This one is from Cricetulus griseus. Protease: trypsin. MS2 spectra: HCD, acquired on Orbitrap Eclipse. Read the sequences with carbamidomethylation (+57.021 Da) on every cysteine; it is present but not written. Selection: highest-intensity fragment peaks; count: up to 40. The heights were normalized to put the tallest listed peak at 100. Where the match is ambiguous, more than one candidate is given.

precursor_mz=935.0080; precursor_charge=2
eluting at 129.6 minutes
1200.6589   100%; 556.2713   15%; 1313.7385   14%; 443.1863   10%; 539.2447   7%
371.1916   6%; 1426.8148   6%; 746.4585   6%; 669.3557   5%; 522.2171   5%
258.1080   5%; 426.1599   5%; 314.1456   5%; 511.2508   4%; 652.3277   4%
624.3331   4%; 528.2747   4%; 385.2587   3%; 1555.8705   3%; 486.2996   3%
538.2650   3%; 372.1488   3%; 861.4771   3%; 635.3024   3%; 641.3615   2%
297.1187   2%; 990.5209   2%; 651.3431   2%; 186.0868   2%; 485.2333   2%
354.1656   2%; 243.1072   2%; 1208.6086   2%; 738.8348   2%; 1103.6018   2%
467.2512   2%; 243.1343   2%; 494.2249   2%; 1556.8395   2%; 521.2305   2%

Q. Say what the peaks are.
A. 1200.6589 (y10), 556.2713 (b5), 1313.7385 (y11), 443.1863 (b4), 539.2447 (b5-NH3), 371.1916 (internal-QEL), 1426.8148 (y12), 746.4585 (y6), 669.3557 (b6), 258.1080 (internal-QE), 426.1599 (b4-NH3), 314.1456 (b3), 652.3277 (b6-NH3), 528.2747 (a5), 385.2587 (y3), 1555.8705 (y13), 486.2996 (y4), 538.2650 (b5-H2O), 372.1488 (internal-NQE), 861.4771 (y7), 641.3615 (a6), 297.1187 (b3-NH3), 990.5209 (y8), 651.3431 (b6-H2O), 186.0868 (b2), 485.2333 (internal-NQEL), 243.1072 (internal-NQ), 1103.6018 (y9), 243.1343 (internal-EL)

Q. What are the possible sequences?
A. ANQELIPIEDFITPLR (near certain)

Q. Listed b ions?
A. b2, b3, b4, b5 and b6.

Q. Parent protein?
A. Large ribosomal subunit protein mL40 (Mrpl40, G3HEN4), residues 78 to 93.

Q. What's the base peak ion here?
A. That peak, m/z 1200.6589, is y10: the last 10 residues (PIEDFITPLR), charge 1+.

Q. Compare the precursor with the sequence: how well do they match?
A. The calculated m/z is 935.0095, so the error is -1.6 ppm.